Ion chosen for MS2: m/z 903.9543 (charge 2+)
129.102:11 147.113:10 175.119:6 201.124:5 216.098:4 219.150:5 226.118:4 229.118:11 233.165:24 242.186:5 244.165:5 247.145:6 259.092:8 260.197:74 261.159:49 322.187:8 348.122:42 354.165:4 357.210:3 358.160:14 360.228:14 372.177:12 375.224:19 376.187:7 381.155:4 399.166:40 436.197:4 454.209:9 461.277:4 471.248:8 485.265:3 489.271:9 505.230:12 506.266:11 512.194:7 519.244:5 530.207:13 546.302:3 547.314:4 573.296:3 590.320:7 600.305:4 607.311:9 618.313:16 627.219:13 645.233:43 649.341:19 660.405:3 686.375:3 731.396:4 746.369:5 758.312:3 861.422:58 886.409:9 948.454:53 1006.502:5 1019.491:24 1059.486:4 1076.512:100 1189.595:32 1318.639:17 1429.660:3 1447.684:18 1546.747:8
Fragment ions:
175.119 y1
201.124 VE-CO internal
216.098 GAS internal
219.150 FV-CO internal
229.118 VE internal
233.165 a2
247.145 FV internal
259.092 EE internal
261.159 b2
322.187 y2
354.165 EEL-H2O internal
358.160 VEE internal
360.228 b3
372.177 EEL internal
376.187 FVE internal
461.277 a4
471.248 VEEL internal
489.271 b4
505.230 FVEE internal
590.320 a5
600.305 b5-H2O
618.313 b5
649.341 y5
731.396 b6
861.422 y7
948.454 y8
1019.491 y9
1059.486 y10-NH3
1076.512 y10
1189.595 y11
1318.639 y12
1429.660 y13-H2O
1447.684 y13
1546.747 y14
Best candidate: IFVEELGASPDNNVFR 0.99
Modified residues: none | Molecular formula: C81H123N21O26 | Theoretical neutral mass: 1805.8948 Da | Precursor error: -0.4 ppm | Share of listed intensity explained: 61% | Organism: Psylliodes chrysocephalus

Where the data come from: Sampled organism(s): Psylliodes chrysocephalus. Cleaved with trypsin. Acquisition: HCD on Q Exactive.